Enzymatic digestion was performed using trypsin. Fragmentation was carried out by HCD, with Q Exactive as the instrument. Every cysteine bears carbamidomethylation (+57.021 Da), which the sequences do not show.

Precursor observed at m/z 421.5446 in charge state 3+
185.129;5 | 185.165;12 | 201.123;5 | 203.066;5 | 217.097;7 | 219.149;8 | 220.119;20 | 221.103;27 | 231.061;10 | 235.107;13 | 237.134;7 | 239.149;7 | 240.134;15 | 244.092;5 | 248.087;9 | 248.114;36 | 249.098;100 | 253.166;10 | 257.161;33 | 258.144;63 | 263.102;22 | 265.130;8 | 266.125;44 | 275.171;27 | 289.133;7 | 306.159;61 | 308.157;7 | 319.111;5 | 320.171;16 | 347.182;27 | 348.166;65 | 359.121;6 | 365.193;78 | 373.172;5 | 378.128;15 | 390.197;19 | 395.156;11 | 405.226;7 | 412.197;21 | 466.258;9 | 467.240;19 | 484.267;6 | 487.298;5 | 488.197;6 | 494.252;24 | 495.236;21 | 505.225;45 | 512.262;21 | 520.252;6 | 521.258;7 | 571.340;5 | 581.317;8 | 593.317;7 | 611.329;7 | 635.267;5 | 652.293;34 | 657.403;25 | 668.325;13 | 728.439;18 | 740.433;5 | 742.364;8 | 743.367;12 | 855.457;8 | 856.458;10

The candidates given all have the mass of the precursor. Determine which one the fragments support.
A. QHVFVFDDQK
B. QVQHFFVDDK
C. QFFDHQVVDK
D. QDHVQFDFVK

A, sequence QHVFVFDDQK. Count the b and y ions that match: 8 for A, 0 for B, 1 for C and 1 for D.

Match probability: 99%
Ions assigned: y2 at 275.171, y3 at 390.197, y4 at 505.225, y5 at 652.293, b2 at 266.125, b3 at 365.193, b4 at 512.262, b5 at 611.329, y2-H2O at 257.161, y2-NH3 at 258.144, y3-NH3 at 373.172, y4-NH3 at 488.197, y5-NH3 at 635.267, b2-H2O at 248.114, b2-NH3 at 249.098, b3-H2O at 347.182, b3-NH3 at 348.166, b4-H2O at 494.252, b4-NH3 at 495.236, b5-H2O at 593.317, a4 at 484.267, internal DD-CO at 203.066, internal DD at 231.061, internal FD-CO at 235.107, internal HV at 237.134, internal DQ at 244.092, internal FD at 263.102, internal DDQ at 359.121, internal FDD at 378.128